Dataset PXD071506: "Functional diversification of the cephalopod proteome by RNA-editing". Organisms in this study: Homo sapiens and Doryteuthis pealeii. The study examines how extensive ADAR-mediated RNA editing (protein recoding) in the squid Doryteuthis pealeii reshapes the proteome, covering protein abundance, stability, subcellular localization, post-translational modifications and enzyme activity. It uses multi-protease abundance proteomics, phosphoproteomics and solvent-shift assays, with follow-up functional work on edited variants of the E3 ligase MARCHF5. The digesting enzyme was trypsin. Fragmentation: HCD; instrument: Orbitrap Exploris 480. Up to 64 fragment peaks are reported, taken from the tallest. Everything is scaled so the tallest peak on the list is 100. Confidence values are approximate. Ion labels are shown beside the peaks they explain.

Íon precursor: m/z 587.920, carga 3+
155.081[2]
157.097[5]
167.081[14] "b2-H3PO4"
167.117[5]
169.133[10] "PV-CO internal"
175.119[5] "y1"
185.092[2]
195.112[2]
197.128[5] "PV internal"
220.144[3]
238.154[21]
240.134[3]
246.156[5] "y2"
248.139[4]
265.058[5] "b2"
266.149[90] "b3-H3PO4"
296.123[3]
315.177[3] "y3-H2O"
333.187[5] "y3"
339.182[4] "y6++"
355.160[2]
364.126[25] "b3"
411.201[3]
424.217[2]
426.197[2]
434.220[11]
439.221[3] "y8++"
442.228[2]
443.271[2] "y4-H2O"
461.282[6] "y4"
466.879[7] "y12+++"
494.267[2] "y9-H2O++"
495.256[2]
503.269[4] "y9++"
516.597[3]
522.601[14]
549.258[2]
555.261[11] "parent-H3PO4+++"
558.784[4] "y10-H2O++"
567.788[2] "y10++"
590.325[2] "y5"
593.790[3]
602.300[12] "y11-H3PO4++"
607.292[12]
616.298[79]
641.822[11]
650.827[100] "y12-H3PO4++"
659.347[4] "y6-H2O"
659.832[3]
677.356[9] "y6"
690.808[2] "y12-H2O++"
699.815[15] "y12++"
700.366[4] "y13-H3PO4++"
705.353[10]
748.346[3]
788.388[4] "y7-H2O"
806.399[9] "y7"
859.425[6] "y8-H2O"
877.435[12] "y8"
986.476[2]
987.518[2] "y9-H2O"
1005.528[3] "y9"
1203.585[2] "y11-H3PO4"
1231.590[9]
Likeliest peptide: S[+79.9663]PVPS[+79.9663]EKAESEKSAR (prob. 99%)
Elemental formula: C66H114N20O32P2
Theoretical neutral mass: 1760.7383 Da
Share of listed intensity explained: 64%
Backbone bonds with an ion: 12 of 14
Order not shown by the fragments: S1-P2, P4-S5